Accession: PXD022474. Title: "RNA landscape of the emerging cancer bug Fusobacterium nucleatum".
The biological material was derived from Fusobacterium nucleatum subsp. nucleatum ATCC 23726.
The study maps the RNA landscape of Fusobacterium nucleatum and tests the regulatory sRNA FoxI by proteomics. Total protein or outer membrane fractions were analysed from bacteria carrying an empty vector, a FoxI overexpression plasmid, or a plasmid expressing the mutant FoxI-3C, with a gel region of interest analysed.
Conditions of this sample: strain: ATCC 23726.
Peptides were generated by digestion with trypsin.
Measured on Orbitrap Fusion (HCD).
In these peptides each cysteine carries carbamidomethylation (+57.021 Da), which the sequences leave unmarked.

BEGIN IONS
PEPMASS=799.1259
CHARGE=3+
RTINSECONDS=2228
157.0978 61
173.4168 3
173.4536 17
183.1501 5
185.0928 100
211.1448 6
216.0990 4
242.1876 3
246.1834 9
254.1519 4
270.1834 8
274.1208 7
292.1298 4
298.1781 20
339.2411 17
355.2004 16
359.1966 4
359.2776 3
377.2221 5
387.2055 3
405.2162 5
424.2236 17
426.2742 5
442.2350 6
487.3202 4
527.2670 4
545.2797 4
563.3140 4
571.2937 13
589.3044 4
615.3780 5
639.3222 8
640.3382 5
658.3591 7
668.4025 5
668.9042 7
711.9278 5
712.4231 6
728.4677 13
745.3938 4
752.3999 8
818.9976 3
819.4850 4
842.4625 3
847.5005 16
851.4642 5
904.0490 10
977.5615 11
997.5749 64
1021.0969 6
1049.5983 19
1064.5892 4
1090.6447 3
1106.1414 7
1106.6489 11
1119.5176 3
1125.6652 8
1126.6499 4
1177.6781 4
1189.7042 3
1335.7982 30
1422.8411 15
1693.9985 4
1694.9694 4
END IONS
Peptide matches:
- [+26.0157]-SAIGSFLGTLSPLKPGDLGAQIVK	0.85
- other	0.15
Calculated mass: 2394.3522 Da
Error: +1.5 ppm
Explained intensity: 83%
Cleavages seen: 15 of 23
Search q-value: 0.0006
From protein: Acetyl-CoA C-acetyltransferase (atoB, D5RE94)
Residues: 12-35
Species: Fusobacterium nucleatum
Labelled peaks:
ion	m/z
a2	157.0978
int. PL-CO	183.1501
b2	185.0928
int. PL	211.1448
int. LK	242.1876
y2	246.1834
a3	270.1834
int. GSF-H2O	274.1208
int. GSF	292.1298
b3	298.1781
int. PLK	339.2411
b4	355.2004
int. GTLS	359.1966
int. IGSF	405.2162
b5-H2O	424.2236
int. SPLK	426.2742
b5	442.2350
y4	487.3202
b6-H2O	571.2937
b6	589.3044
y6	615.3780
y13 2+	668.4025
y13 2+ isotope	668.9042
y14 2+	711.9278
y14 2+ isotope	712.4231
y7	728.4677
y16 2+	818.9976
b9-H2O	842.4625
y17 2+	847.5005
y18 2+	904.0490
y19 2+	977.5615
y10	997.5749
y20 2+	1021.0969
y21 2+	1049.5983
y22 2+	1106.1414
y22 2+ isotope	1106.6489
y11	1125.6652
y13	1335.7982
y14	1422.8411
y17	1693.9985